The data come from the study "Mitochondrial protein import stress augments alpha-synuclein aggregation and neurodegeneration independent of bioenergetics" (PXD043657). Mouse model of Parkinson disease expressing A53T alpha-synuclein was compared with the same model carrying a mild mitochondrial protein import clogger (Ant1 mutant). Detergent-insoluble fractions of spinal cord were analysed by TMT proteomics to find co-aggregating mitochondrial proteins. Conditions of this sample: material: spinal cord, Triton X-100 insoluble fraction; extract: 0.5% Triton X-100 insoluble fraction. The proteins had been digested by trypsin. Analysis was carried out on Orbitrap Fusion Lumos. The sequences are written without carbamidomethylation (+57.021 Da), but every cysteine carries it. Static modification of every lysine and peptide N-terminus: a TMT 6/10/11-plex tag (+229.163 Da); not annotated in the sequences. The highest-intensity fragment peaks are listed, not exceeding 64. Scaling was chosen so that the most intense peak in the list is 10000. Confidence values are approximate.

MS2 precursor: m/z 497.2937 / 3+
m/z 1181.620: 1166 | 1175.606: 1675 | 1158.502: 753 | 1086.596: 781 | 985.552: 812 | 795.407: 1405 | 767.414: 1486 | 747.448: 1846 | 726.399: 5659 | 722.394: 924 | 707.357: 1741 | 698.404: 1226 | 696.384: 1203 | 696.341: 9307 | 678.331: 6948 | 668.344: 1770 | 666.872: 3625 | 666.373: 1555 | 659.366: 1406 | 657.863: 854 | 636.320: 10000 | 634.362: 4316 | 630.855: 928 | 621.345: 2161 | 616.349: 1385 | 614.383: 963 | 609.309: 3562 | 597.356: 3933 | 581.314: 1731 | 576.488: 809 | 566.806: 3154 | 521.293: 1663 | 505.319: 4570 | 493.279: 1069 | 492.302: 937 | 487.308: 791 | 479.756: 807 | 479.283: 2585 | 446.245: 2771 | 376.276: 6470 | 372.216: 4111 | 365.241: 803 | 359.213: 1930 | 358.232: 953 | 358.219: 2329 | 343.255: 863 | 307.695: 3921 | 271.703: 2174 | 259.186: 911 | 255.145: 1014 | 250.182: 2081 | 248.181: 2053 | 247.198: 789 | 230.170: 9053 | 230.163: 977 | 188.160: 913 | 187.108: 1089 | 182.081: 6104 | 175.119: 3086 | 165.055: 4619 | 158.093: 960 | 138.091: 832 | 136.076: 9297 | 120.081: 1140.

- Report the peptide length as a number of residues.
  It has 8 residues.

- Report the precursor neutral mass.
  Applying (m/z − 1.00728) × 3 yields 1488.859 Da.

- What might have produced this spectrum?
  LRDEIEEK
Estimated confidence: very strong

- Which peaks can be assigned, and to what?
  * 376.276 = y1
* 505.319 = y2
* 634.362 = y3
* 747.448 = y4
* 343.255 = b1
* 250.182 = b2++
* 614.383 = b3
* 307.695 = b3++
* 372.216 = b4++
* 985.552 = b6
* 493.279 = b6++
* 487.308 = y2-H2O
* 616.349 = y3-H2O
* 597.356 = b3-NH3
* 726.399 = b4-NH3
* 230.170 = whole tag

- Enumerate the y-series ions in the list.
  y1, y2, y3 and y4.

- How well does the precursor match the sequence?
  m/z (calc) = 497.2924; error = +2.6 ppm.

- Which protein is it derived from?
  Kinesin heavy chain isoform 5C (Kif5c, P28738), residues 720 to 727 (shared; other genes: 2).